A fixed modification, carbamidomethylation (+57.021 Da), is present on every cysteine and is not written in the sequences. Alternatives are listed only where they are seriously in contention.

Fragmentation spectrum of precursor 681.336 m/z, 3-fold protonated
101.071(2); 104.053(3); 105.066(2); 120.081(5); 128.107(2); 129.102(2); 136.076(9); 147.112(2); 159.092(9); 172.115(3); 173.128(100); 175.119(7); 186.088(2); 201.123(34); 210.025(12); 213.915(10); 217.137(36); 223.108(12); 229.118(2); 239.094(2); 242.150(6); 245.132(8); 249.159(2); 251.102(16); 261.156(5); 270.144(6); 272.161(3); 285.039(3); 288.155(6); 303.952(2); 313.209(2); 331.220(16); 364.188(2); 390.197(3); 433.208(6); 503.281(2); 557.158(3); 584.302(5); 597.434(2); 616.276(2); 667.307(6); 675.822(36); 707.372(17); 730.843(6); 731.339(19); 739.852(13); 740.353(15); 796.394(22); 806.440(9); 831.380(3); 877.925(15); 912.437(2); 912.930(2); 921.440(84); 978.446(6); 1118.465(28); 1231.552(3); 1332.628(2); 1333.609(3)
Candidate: SISYIQPNTVCFWDRR (confidence 99%)
Chemical formula: C91H136N26O26S | Intensity explained: 72% | Cleavages seen: 8 of 15 | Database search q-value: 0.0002 | Protein: Myeloid-associated differentiation marker (Myadm, O35682) | Residues: 276-291 | Species: Mus musculus | Precursor neutral mass: 2040.986 Da | Residues the ladder does not order: S1-I2, P7-C11, F12-D14
Peak labels:
| m/z | ion |
|---|---|
| 173.128 | a2 |
| 921.440 | y14^2 |
| 675.822 | y10^2 |
| 201.123 | b2 |
| 796.394 | y12^2 |
| 731.339 | y11-NH3^2 |
| 251.102 | int(SY) |
| 331.220 | y2 |
| 740.353 | y11^2 M+1 |
| 877.925 | y13^2 |
| 739.852 | y11^2 |
| 223.108 | int(SY-CO) |
| 136.076 | immonium Y |
| 159.092 | immonium W |
| 175.119 | y1 |
| 288.155 | b3 |
| 242.150 | int(IQ) |
| 730.843 | y11-H2O^2 |
| 667.307 | y10-NH3^2 |
| 270.144 | b3-H2O |
| 433.208 | b4-H2O |
| 120.081 | immonium F |
| 1333.609 | y10-NH3 |
| 390.197 | y5^2 |
| 912.930 | y14-NH3^2 |
| 101.071 | immonium Q |
| 912.437 | y14-H2O^2 |
| 364.188 | int(ISY) |
| 313.209 | y2-H2O |
| 1332.628 | y10-H2O |

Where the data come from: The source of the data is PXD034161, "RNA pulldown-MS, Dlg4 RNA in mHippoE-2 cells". The biological source of the sample is Mus musculus. The peptides come from proteins digested with trypsin. Instrument used: Q Exactive HF.